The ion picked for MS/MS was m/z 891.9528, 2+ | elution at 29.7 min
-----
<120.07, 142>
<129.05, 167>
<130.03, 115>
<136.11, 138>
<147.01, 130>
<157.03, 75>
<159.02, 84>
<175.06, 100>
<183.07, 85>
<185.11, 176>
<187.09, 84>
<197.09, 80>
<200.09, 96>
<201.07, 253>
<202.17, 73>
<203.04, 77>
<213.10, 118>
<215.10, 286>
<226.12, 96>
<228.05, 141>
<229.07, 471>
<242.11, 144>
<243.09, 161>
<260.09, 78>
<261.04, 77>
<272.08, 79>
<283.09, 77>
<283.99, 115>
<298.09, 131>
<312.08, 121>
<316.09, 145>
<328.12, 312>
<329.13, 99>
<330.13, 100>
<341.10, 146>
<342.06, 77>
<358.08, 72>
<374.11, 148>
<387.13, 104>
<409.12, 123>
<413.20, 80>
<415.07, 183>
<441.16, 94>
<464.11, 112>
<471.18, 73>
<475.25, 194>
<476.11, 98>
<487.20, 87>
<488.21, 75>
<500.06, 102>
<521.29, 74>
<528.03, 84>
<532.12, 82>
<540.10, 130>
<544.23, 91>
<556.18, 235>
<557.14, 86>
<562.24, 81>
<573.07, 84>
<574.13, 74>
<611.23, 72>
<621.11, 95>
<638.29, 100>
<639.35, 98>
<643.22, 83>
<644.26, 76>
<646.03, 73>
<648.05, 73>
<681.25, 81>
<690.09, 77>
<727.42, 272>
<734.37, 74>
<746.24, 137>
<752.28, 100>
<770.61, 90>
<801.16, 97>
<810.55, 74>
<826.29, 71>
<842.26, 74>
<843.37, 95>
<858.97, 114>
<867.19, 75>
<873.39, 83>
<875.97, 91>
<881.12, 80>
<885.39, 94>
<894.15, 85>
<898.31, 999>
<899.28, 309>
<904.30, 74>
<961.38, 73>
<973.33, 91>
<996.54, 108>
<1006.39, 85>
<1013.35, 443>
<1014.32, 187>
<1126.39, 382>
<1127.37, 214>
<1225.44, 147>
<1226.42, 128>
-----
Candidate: EISPMVLDPYYTNLK - confident, 99%
Modifications: none
Theoretical neutral mass: 1781.8910 Da
Mass error: +0.0 ppm
Backbone bonds with an ion: 12 of 14
Annotation: 129.05 [y1-H2O+], 136.11 [immonium Y], 147.01 [y1+], 215.10 [a2+], 242.11 [y2-H2O+], 243.09 [b2+], 260.09 [y2+], 312.08 [b3-H2O+], 330.13 [b3+], 374.11 [y3+], 409.12 [b4-H2O+], 475.25 [y4+], 540.10 [b5-H2O+], 638.29 [y5+], 727.42 [y12++], 752.28 [b7-H2O+], 801.16 [y6+], 867.19 [b8-H2O+], 885.39 [b8+], 898.31 [y7+], 899.28 [y7+ isotope], 1013.35 [y8+], 1014.32 [y8+ isotope], 1126.39 [y9+], 1225.44 [y10+], 1226.42 [y10+ isotope]

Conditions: The study covers Drosophila melanogaster and Homo sapiens. The sample: strain: S2. Cleaved with trypsin. Instrument = Orbitrap Fusion. MS2 resolution: low (0.5 m/z tolerance).